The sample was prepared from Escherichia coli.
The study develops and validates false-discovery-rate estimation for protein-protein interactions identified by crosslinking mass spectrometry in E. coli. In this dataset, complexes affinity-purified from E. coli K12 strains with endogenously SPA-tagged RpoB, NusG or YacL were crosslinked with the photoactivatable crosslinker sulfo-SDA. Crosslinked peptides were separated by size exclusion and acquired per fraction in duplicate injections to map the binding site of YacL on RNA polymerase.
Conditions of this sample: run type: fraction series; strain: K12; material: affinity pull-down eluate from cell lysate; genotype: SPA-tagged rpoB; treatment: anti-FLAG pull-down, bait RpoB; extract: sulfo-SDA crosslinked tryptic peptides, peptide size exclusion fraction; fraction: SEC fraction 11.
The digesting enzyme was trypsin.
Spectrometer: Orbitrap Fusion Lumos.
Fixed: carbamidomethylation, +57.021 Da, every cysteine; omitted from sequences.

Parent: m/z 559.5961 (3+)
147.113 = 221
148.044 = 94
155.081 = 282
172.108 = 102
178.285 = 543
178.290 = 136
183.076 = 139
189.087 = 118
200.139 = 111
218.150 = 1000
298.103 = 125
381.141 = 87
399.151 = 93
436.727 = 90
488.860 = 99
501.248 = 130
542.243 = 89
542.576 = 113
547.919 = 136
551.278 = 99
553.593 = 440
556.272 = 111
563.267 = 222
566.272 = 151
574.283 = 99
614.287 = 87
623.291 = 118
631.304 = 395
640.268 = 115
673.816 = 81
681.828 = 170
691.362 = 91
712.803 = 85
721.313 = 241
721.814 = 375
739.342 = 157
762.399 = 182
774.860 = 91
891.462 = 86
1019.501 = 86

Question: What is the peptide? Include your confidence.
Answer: QADTNQEQAKTEDAK - very high

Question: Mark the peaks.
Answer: y2 (218.150), prec-H2O(3+) (553.593), y11(2+) (631.304), b13-H2O(2+) M+1 (721.814), b13-H2O(2+) (721.313), y5 (563.267), y1 (147.113), y7 (762.399), y12(2+) (681.828), y13(2+) (739.342), b2-NH3 (183.076), y9-H2O(2+) (501.248), b3-NH3 (298.103), b6-H2O (640.268), y2-H2O (200.139), a2 (172.108), y10(2+) (574.283), b4-NH3 (399.151), y6 (691.362), y14(2+) (774.860), y8-H2O(2+) (436.727), y9 (1019.501)